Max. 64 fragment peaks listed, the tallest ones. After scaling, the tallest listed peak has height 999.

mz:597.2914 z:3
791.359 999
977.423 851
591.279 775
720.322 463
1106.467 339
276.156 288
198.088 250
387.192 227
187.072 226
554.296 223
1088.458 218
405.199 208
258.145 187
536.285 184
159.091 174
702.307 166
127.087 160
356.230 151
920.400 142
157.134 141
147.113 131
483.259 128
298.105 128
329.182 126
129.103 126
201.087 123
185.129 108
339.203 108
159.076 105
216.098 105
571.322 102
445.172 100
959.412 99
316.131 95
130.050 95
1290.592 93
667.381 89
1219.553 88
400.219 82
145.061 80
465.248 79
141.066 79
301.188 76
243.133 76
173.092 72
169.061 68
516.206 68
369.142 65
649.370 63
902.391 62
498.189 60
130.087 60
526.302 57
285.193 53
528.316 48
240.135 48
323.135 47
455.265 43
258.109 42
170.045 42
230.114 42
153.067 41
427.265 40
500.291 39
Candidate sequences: none found
Measured neutral mass: 1788.852 Da

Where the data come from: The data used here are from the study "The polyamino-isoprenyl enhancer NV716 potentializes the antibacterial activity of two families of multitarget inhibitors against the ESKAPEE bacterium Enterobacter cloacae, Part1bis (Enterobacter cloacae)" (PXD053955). Biological source: Enterobacter cloacae. Conditions of this sample: strain: ATCC 23355; material: cell lysate; extract: streptavidin enrichment of click-labelled proteins. The protease used was trypsin. Instrument | Q Exactive Plus. Where isotope peaks gave a fragment's charge, it was converted to its singly charged m/z.